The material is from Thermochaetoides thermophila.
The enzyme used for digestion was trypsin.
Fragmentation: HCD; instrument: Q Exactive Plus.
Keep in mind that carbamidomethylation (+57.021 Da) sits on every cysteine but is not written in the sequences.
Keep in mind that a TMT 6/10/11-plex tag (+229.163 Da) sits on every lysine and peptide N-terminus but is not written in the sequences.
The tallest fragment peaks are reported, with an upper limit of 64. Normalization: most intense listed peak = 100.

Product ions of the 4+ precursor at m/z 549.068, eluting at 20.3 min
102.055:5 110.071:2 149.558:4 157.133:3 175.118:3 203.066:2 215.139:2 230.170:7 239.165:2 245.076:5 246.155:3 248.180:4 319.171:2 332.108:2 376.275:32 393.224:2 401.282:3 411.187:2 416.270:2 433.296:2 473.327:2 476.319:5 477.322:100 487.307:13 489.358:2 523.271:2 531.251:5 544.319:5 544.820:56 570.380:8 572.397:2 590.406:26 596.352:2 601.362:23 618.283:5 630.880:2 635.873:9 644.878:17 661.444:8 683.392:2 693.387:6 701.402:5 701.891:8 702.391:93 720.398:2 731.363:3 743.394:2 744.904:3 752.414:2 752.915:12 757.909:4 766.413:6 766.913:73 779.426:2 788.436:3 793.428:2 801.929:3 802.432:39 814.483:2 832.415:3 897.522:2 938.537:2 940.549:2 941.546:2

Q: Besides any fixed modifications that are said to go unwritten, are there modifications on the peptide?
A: Modifications to report: none.

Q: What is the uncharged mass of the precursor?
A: In daltons, 2192.243, from (m/z − 1.00728) × 4.

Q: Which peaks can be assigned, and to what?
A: y1 376.28, y2 477.32, y2^2+ 239.17, y3 590.41, y4 661.44, b3^2+ 401.28, b5^2+ 487.31, b6^2+ 544.82, b7^2+ 601.36, b8^2+ 644.88, b9^2+ 702.39, b10^2+ 766.91, b11^2+ 802.43, y3-H2O 572.40, b8-H2O^2+ 635.87, b9-H2O^2+ 693.39, b10-H2O^2+ 757.91, b11-H2O^2+ 793.43, internal SD 203.07, internal TI 215.14, internal DE 245.08, internal SDE 332.11, imm E 102.06, cleaved tag 230.17

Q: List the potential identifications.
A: KTIGDDLSDEAITK, near certain

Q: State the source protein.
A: Citrate synthase (CTHT_0008530, G0S029, Chaetomium thermophilum), residues 326 to 339.

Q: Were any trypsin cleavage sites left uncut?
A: Uncut after K1; total 1.